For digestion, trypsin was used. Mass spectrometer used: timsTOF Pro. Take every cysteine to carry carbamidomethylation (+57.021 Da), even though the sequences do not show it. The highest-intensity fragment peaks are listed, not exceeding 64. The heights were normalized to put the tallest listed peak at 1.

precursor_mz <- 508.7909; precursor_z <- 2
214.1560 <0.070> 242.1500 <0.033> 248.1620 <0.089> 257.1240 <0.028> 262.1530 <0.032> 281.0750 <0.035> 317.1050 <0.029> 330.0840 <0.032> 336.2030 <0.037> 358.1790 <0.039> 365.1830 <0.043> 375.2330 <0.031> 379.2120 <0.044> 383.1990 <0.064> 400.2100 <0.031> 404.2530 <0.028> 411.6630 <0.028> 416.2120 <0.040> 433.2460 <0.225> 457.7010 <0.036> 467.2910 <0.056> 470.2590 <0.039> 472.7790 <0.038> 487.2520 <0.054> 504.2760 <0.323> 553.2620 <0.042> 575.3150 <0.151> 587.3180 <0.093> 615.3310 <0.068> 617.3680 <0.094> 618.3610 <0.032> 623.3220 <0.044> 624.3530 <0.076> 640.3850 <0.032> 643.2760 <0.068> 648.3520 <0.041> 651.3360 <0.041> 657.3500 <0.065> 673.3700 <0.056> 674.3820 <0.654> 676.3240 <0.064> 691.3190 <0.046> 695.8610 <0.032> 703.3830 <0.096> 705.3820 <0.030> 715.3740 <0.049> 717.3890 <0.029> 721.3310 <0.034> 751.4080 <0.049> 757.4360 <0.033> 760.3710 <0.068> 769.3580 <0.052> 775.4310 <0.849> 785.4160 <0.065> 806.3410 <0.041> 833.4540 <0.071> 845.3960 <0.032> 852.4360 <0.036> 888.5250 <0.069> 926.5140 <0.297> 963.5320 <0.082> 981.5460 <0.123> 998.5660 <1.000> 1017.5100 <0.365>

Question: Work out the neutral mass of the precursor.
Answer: By the relation M = (m/z − 1.00728) × 2, M is 1015.567 Da.

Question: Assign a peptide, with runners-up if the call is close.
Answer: QLTGLAGQTK
Probability: 99%

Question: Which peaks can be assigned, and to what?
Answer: 214.1560 a2, 242.1500 b2, 248.1620 y2, 257.1240 internal AGQ, 379.2120 y8-H2O^2+, 383.1990 b4-NH3, 416.2120 y4-NH3, 433.2460 y4, 487.2520 y5-NH3, 504.2760 y5, 617.3680 y6, 657.3500 y7-NH3, 674.3820 y7, 751.4080 b8-H2O, 775.4310 y8, 888.5250 y9

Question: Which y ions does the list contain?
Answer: y2, y4, y5, y6, y7, y8 and y9.

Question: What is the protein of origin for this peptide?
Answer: Protein translocase subunit SecY (secY, A0A1M7D911), residues 46 to 55.